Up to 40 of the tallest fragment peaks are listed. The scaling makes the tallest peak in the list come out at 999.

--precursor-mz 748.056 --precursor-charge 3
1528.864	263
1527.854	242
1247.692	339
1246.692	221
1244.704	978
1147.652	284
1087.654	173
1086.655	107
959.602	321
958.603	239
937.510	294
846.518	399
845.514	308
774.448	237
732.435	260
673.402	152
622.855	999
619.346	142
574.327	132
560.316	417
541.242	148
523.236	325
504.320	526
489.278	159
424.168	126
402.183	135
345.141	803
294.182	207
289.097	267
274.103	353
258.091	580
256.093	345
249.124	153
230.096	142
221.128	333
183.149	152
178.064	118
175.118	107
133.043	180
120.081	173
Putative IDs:
- DSAAIPC(cam)PSVPPLYTLASLNR (99%)
Modifications: carbamidomethylation on C7 | Elemental formula: C99H160N26O31S | Theoretical neutral mass: 2241.1464 Da | Protein: CBF/Mak21 family protein (TGME49_313990, S8ERA3) | Position in protein: 748-768 | Taxon: Toxoplasma gondii | Observed mass: 2241.146 Da | Stretches of unproven order: D1-A3, I5-C7, P8-V10, P12-L13, S18-N20
Annotation:
175.118	y1
489.278	y4
560.316	y5
673.402	y6
774.448	y7
937.510	y8
1147.652	y10
574.327	y10^2
1244.704	y11
622.855	y11^2
1527.854	y14
274.103	b3
345.141	b4
256.093	b3-18
230.096	int PC(cam)-28
258.091	int PC(cam)
294.182	int VPP
541.242	int PC(cam)PSV
133.043	immonium C(cam)
1528.864	y14 13C

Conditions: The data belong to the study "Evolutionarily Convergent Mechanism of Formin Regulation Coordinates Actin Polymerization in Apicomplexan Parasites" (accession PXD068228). The sample was sourced from Toxoplasma gondii ME49. Sample details: strain: ME49; extract: in-gel tryptic digest. Proteins were subjected to digestion with trypsin. The spectra were recorded on Orbitrap Eclipse.